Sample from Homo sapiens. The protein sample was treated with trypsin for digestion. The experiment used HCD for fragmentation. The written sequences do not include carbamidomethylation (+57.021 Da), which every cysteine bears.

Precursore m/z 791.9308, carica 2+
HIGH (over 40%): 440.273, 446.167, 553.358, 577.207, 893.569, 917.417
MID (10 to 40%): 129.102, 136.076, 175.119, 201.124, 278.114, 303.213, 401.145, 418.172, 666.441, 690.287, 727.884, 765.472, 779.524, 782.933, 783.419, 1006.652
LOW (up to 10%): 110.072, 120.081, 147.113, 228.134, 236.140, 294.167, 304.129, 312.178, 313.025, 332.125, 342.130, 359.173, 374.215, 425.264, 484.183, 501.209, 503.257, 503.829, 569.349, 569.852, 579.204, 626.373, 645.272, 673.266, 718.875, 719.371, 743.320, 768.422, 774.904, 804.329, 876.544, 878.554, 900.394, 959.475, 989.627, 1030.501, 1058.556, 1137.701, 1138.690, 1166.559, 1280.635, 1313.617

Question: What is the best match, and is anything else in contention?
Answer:
#1 [Gln->pyro-Glu]-QGYNMLNLLIHRK | secure

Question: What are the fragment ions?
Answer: 110.072 -> imm(H); 129.102 -> y1-H2O+; 136.076 -> imm(Y); 147.113 -> y1+; 228.134 -> int. LN; 278.114 -> int. YN; 294.167 -> int. HR; 303.213 -> y2+; 304.129 -> a3+; 332.125 -> b3+; 359.173 -> int. NML; 418.172 -> a4+; 440.273 -> y3+; 446.167 -> b4+; 503.829 -> y8++; 553.358 -> y4+; 569.349 -> y9++; 569.852 -> y9++ M+1; 577.207 -> b5+; 626.373 -> y10++; 666.441 -> y5+; 673.266 -> b6-NH3+; 690.287 -> b6+; 718.875 -> b12++; 719.371 -> b12++ M+1; 779.524 -> y6+; 783.419 -> precursor-NH3++; 804.329 -> b7+; 876.544 -> y7-NH3+; 893.569 -> y7+; 900.394 -> b8-NH3+; 917.417 -> b8+; 989.627 -> y8-NH3+; 1006.652 -> y8+; 1030.501 -> b9+; 1137.701 -> y9+; 1280.635 -> b11+

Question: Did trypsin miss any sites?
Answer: 1, C-terminal to R12.